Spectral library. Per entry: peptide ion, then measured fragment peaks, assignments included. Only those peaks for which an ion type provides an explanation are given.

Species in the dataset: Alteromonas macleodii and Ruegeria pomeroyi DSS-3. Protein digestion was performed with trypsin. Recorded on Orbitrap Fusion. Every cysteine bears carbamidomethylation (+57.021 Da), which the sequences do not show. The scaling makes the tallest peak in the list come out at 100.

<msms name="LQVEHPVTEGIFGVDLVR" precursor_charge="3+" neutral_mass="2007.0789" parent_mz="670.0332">
<x>169.133 175.119 197.128 205.097 225.123 229.116 231.096 242.149 257.160 267.108 272.123 274.187 288.118 366.176 385.207 387.270 403.232 419.191 502.298 545.780 579.325 601.367 607.319 658.387 760.913 761.407 803.441 805.455 918.539 975.560 1033.525 1072.543 1090.551 1104.604 1175.641 1203.635 1205.647 1401.772</x>
<rel>6 26 6 10 10 4 5 31 5 7 6 5 7 17 4 36 7 4 33 6 13 20 27 100 5 5 9 96 5 15 5 4 53 5 6 18 16 18</rel>
<ion>"int. PV-CO" "y1+" "int. PV" "int. FG" "b2-NH3+" "int. VE" "int. TE" "b2+" "y2-NH3+" "int. EH" "int. GVD" "y2+" "int. TEG" "int. VEH" "int. GVDL" "y3+" "y7++" "int. FGVD" "y4+" "b10++" "a5+" "y5+" "b5+" "y6+" "y14-H2O++" "y14-NH3++" "b7+" "y7+" "y8+" "y9+" "b9+" "b10-H2O+" "b10+" "y10+" "a11+" "b11+" "y11+" "y13+"</ion>
</msms>
Probability correct: 99%

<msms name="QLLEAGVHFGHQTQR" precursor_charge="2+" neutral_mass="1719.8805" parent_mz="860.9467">
<x>158.091 175.119 214.154 224.140 230.112 242.150 243.132 258.106 303.176 314.169 338.206 355.234 371.190 404.224 467.246 505.749 532.280 595.305 619.313 669.342 675.327 683.833 726.364 740.376 796.917 831.429 848.460 851.936 852.435 873.432 1010.490 1109.553 1166.579 1237.617 1366.669 1367.678 1479.754</x>
<rel>9 44 36 18 5 29 12 5 5 5 13 19 5 12 14 18 15 10 25 19 5 5 53 18 8 10 9 47 100 62 71 13 49 36 27 28 25</rel>
<ion>"y1-NH3+" "y1+" "a2+" "b2-H2O+" "int. QT" "b2+" "int. LE" "int. EAG" "y2+" "int. LEA" "b3-NH3+" "b3+" "int. LEAG" "y3+" "b4-NH3+" "y8++" "y4+" "b11++" "y11++" "y5+" "y12-NH3++" "y12++" "y6+" "y13++" "y14++" "b8-NH3+" "b8+" "prec-H2O++" "prec-NH3++" "y7+" "y8+" "y9+" "y10+" "y11+" "y12+" "y12+ isotope" "y13+"</ion>
</msms>
Probability correct: 99%

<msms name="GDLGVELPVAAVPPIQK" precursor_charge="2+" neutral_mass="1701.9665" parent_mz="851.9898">
<x>157.097 169.133 171.113 197.128 229.118 257.160 258.144 268.165 270.181 275.171 286.139 308.196 315.166 325.150 339.202 340.188 343.161 371.229 399.223 414.235 424.218 436.255 438.272 442.229 485.308 535.323 543.277 553.260 571.272 582.360 656.360 666.344 681.429 684.355 752.468 823.503 1019.624 1132.708 1261.750</x>
<rel>3 3 2 3 3 2 3 4 3 2 10 4 2 3 10 2 8 2 5 5 1 7 5 6 6 2 2 3 7 100 2 3 6 4 3 5 27 4 4</rel>
<ion>"int. GV" "int. PV-CO" "int. LG" "int. PV" "int. DL" "y2-H2O+" "a3+" "int. PVA" "int. LGV" "y2+" "b3+" "int. PPI" "a4+" "b4-H2O+" "int. PIQ" "int. ELP" "b4+" "y3-NH3+" "int. LGVE" "a5+" "b5-H2O+" "int. PPIQ" "int. PVAAV" "b5+" "y4+" "int. PVAAVP" "a6+" "b6-H2O+" "b6+" "y5+" "a7+" "b7-H2O+" "y6+" "b7+" "y7+" "y8+" "y10+" "y11+" "y12+"</ion>
</msms>
Probability correct: 99%

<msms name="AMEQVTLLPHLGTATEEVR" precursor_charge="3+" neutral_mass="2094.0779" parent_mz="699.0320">
<x>175.090 175.118 183.113 187.144 200.139 201.123 203.085 207.124 215.139 223.155 228.134 233.095 235.118 240.097 251.150 258.108 261.090 274.187 296.196 311.170 314.207 329.181 332.127 348.202 389.148 403.233 460.184 556.787 596.308 605.314 633.319 661.856 704.356 768.921 805.402 818.457 862.425 873.976 975.509 1112.561 1192.604 1209.621 1322.704</x>
<rel>58 11 8 11 6 6 38 9 19 5 5 5 51 28 8 24 8 22 18 8 6 5 13 11 7 5 8 28 8 69 5 12 7 17 8 9 62 5 44 15 5 100 9</rel>
<ion>"a2+" "y1+" "int. VT-H2O" "int. TL-CO" "int. QV-CO" "int. VT" "b2+" "int. PH-CO" "int. TL" "int. HL-CO" "int. QV" "int. ME-CO" "int. PH" "int. EQ-H2O" "int. HL" "int. EQ" "int. ME" "y2+" "int. VTL-H2O" "int. QVT-H2O" "int. VTL" "int. QVT" "b3+" "int. LPH" "int. MEQ" "y3+" "b4+" "y10++" "y11-H2O++" "y11++" "y5+" "y12++" "y6+" "y14++" "y7+" "y15++" "y8+" "y16-NH3++" "y9+" "y10+" "y11-NH3+" "y11+" "y12+"</ion>
</msms>
Probability correct: 99%